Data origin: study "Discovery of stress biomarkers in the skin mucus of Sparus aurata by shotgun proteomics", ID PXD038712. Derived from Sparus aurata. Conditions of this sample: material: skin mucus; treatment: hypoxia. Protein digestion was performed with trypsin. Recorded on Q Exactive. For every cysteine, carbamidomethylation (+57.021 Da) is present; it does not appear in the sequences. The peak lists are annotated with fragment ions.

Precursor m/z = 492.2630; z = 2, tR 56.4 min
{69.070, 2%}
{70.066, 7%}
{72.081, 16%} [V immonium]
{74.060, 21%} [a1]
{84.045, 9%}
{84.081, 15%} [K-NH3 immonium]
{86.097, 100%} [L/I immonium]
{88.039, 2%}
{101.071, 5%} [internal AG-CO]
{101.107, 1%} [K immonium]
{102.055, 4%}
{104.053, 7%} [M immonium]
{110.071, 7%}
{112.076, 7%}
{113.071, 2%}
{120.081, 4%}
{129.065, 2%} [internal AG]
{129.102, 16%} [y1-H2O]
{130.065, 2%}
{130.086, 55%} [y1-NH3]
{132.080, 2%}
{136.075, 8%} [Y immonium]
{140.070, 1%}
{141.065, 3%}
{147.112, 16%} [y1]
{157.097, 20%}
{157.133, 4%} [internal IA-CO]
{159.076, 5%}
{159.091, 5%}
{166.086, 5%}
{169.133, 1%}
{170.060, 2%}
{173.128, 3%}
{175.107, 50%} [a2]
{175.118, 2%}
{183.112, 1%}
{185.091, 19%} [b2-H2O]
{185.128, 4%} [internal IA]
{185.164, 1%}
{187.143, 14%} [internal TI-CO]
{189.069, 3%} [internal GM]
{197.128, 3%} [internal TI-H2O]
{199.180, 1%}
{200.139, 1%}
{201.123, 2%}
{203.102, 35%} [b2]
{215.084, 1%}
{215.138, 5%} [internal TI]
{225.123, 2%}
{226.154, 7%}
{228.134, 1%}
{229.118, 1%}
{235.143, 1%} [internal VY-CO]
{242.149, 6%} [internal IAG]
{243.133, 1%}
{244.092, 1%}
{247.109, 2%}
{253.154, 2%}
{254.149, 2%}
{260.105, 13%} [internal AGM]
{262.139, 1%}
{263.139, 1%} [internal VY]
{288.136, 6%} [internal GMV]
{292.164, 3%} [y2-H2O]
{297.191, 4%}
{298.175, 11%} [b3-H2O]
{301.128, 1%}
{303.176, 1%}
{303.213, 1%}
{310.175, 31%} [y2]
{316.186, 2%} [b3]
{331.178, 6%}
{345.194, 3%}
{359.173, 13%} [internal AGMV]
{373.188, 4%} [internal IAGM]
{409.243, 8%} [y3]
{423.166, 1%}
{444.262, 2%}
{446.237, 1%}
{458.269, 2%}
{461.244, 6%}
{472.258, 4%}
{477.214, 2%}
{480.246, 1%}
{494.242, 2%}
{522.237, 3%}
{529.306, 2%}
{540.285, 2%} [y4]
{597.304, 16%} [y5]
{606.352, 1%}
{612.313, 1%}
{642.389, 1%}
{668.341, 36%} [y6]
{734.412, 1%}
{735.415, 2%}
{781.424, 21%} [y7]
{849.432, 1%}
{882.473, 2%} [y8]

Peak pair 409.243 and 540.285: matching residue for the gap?
Spacing 131.042 -> methionine (M), residue mass 131.040.

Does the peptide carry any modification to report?
Negative.

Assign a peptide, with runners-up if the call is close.
TTIAGMVYK
P(correct): 0.99

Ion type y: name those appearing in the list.
y1, y2, y3, y4, y5, y6, y7 and y8.